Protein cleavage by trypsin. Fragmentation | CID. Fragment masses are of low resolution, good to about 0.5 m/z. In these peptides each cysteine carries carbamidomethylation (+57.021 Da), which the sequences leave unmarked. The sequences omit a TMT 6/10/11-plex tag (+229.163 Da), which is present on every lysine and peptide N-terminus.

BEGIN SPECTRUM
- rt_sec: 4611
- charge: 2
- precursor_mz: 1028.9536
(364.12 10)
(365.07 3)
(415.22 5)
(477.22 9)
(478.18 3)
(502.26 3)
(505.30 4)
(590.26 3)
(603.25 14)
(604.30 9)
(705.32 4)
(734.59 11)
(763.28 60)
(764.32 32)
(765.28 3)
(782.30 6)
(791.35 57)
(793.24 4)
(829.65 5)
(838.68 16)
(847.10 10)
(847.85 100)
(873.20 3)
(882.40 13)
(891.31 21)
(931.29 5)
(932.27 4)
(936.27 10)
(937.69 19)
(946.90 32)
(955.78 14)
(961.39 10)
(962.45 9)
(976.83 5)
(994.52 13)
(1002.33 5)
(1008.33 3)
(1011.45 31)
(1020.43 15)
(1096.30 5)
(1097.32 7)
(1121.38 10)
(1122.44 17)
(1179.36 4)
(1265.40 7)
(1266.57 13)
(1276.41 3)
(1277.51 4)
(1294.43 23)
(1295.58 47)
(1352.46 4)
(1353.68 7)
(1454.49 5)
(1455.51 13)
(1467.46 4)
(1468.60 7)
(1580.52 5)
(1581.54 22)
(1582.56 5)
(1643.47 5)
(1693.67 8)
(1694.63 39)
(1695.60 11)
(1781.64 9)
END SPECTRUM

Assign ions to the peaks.
  364.12 y3
  477.22 y4
  590.26 y5
  705.32 y6
  936.27 y9
  1096.30 y10
  1294.43 y12
  1454.49 y13
  415.22 b2
  502.26 b3
  603.25 b4
  763.28 b5
  961.39 b7
  1121.38 b8
  1265.40 b10
  1352.46 b11
  1467.46 b12
  1580.52 b13
  1693.67 b14
  1179.36 y11-H2O
  1276.41 y12-H2O
  365.07 y3 13C
  478.18 y4 13C
  764.32 b5 13C

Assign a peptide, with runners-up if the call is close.
GQSTCPTCGSSDLLSEE
Match confidence: 99%
Other possibilities: none found

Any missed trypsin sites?
No missed sites.

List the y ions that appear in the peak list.
y3, y4, y5, y6, y9, y10, y12 and y13.

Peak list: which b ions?
b2, b3, b4, b5, b7, b8, b10, b11, b12, b13 and b14.